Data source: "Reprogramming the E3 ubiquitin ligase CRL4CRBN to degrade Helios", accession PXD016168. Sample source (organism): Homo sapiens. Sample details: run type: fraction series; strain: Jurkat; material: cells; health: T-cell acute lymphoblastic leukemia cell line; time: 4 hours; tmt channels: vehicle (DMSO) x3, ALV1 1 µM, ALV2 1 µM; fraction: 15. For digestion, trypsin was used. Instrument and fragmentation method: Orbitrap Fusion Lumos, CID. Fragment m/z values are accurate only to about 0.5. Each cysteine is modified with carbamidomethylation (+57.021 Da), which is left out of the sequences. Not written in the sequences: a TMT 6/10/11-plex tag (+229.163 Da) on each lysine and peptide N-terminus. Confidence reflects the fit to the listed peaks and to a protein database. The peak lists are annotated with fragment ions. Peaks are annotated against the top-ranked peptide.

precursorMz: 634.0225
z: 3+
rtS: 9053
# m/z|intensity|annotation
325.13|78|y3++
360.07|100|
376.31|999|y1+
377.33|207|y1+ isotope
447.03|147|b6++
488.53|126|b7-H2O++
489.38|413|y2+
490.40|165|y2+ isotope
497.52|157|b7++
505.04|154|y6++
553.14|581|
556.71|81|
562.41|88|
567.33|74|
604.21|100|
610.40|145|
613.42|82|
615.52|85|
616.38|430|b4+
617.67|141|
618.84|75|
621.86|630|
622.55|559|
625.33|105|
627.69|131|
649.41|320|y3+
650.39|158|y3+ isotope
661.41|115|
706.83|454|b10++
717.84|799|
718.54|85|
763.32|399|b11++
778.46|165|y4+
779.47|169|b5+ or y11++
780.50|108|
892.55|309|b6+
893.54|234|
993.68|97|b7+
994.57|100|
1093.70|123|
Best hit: LSVSYITEECLK
How sure: almost certain
Chemical formula: C79[13C]8H144N16[15N]2O26S; Monoisotopic mass: 1899.0429 Da; Mass error: +1.5 ppm; Intensity explained: 52%; Cleavages seen: 7 of 11; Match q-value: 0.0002; Protein: Ubiquitin-protein ligase E3C (UBE3C, Q15386); Taxon: Homo sapiens